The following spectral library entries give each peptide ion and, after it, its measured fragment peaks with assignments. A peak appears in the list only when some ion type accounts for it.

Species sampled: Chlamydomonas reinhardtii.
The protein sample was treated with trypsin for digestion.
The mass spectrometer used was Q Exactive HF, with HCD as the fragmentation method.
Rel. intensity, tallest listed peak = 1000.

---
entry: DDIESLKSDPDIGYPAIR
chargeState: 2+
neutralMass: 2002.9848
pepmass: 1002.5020
data:
  136.08: 230  # immonium Y
  175.12: 571  # y1
  231.06: 277  # b2
  312.15: 150  # int(IES-H2O)
  316.15: 150  # a3
  330.17: 257  # int(IES)
  331.16: 195  # int(KSD)
  344.15: 524  # b3
  439.26: 191  # y4-NH3
  455.18: 113  # b4-H2O
  456.29: 572  # y4
  473.19: 239  # b4
  542.21: 497  # b5-H2O
  560.22: 369  # b5
  655.29: 215  # b6-H2O
  666.35: 127  # y12(2+)
  676.38: 411  # y6
  766.40: 153  # y14(2+)
  789.46: 1000  # y7
  1116.56: 307  # y10
  1117.56: 351  # y10+i
  1203.60: 738  # y11
  1204.61: 789  # y11+i
Posterior probability: 99%

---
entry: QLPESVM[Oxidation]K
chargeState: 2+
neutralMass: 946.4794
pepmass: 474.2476
data:
  101.07: 191  # a1
  102.06: 87  # immonium E
  129.10: 717  # y1-H2O
  130.09: 124  # y1-NH3
  147.11: 236  # y1
  214.15: 1000  # a2
  224.14: 271  # b2-H2O
  225.12: 91  # b2-NH3
  230.15: 100  # y2-CH4SO
  242.15: 152  # b2
  294.15: 262  # y2
  314.14: 85  # int(PES)
  321.68: 190  # y6-CH4SO(2+)
  353.68: 481  # y6(2+)
  413.20: 72  # int(PESV)
  416.25: 165  # y4-CH4SO
  465.24: 98  # precursor-H2O(2+)
  480.25: 204  # y4
  609.29: 108  # y5
  642.35: 475  # y6-CH4SO
  706.34: 553  # y6
Posterior probability: 99%

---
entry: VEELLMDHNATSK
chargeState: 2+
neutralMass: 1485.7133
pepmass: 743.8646
data:
  102.06: 101  # immonium E
  110.07: 52  # immonium H
  129.10: 212  # y1-H2O
  130.09: 69  # y1-NH3
  147.11: 173  # y1
  199.18: 79  # int(LL-CO)
  201.12: 622  # a2
  215.14: 124  # int(EL-CO)
  216.13: 64  # y2-H2O
  227.17: 56  # int(LL)
  229.12: 1000  # b2
  234.14: 185  # y2
  241.08: 62  # int(EE-H2O)
  243.13: 136  # int(EL)
  259.09: 162  # int(EE)
  335.19: 60  # y3
  354.17: 55  # int(EEL-H2O)
  356.22: 62  # int(ELL)
  358.16: 688  # b3
  372.18: 183  # int(EEL)
  406.23: 59  # y4
  443.25: 114  # a4
  471.25: 210  # b4
  485.26: 61  # int(EELL)
  520.27: 124  # y5
  565.28: 69  # y10(2+)
  621.30: 65  # y11-NH3(2+)
  629.81: 64  # y11(2+)
  657.33: 277  # y6
  694.33: 61  # y12(2+)
  772.36: 285  # y7
  903.40: 459  # y8
  1016.49: 392  # y9
  1129.55: 123  # y10
  1240.59: 56  # y11-H2O
Posterior probability: 99%

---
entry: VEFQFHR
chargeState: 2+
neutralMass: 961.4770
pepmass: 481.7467
data:
  101.07: 116  # immonium Q
  102.06: 216  # immonium E
  110.07: 153  # immonium H
  112.09: 59  # immonium R-NH3
  120.08: 656  # immonium F
  158.09: 91  # y1-NH3
  175.12: 905  # y1
  201.12: 1000  # a2
  229.12: 622  # b2
  257.14: 39  # int(FH-CO)
  276.13: 160  # int(FQ)
  285.13: 62  # int(FH)
  285.64: 87  # y4-NH3(2+)
  295.15: 112  # y2-NH3
  312.18: 278  # y2
  367.69: 134  # y5(2+)
  423.21: 169  # y6-H2O(2+)
  432.21: 46  # y6(2+)
  442.22: 55  # y3-NH3
  459.25: 550  # y3
  560.26: 39  # int(FQFH)
  569.29: 41  # y4-H2O
  570.28: 107  # y4-NH3
  587.30: 346  # y4
  717.35: 99  # y5-NH3
  734.37: 973  # y5
  845.40: 59  # y6-H2O
  846.39: 63  # y6-NH3
  863.42: 391  # y6
Posterior probability: 99%

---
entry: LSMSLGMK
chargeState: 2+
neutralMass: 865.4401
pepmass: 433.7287
data:
  104.05: 371  # immonium M
  129.10: 508  # y1-H2O
  130.09: 205  # y1-NH3
  143.12: 93  # int(LG-CO)
  147.11: 441  # y1
  171.11: 121  # int(LG)
  173.13: 814  # a2
  191.09: 62  # int(SM-CO)
  201.12: 350  # b2
  219.08: 148  # int(SM)
  258.15: 144  # int(SLG)
  278.15: 197  # y2
  288.10: 106  # int(SMS-H2O)
  306.11: 101  # int(SMS)
  335.17: 607  # y3
  389.18: 94  # int(MSLG)
  448.26: 247  # y4
  535.29: 539  # y5
  666.33: 615  # y6
  735.35: 88  # y7-H2O
  753.36: 1000  # y7
Posterior probability: 99%